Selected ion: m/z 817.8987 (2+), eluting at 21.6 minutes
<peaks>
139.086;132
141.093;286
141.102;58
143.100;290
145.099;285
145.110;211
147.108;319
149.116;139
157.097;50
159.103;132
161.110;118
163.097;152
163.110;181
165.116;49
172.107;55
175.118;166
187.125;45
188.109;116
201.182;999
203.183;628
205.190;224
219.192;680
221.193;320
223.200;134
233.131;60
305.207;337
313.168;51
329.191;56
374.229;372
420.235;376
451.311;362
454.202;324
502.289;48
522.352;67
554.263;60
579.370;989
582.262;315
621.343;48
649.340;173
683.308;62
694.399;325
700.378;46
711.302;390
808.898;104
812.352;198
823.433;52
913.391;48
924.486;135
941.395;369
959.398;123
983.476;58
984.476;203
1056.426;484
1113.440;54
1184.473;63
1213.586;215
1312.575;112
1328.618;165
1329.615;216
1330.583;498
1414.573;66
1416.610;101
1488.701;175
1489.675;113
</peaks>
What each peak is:
| m/z | ion |
|---|---|
| 305.207 | tag ion |
| 451.311 | y1 |
| 454.202 | b1 |
| 522.352 | y2 |
| 554.263 | a2 |
| 579.370 | y3 |
| 582.262 | b2 |
| 683.308 | a3 |
| 694.399 | y4 |
| 711.302 | b3 |
| 808.898 | precursor-H2O^2 |
| 812.352 | b4 |
| 823.433 | y5 |
| 913.391 | a5 |
| 924.486 | y6 |
| 941.395 | b5 |
| 1056.426 | b6 |
| 1113.440 | b7 |
| 1184.473 | b8 |
Leading candidate: [iTRAQ8plex]-C[Methylthio]QETEN[Deamidated]GAK[iTRAQ8plex]
Chance of being right: 0.99
Elemental formula: C52[13C]14H111N17[15N]2O24S2; Precursor mass error: -4.4 ppm; Intensity explained: 34%; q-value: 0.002; Precursor neutral mass: 1633.783 Da

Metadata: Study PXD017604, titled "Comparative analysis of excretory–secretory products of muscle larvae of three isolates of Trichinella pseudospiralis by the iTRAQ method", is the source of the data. The sample material stems from Trichinella pseudospiralis. Recorded for this sample: material: excretory-secretory products of muscle larvae; time: muscle larva stage; isolates mixed: USA, Australia, Russia (2 channels each). Digestion of the proteins employed trypsin. Source instrument: Q Exactive.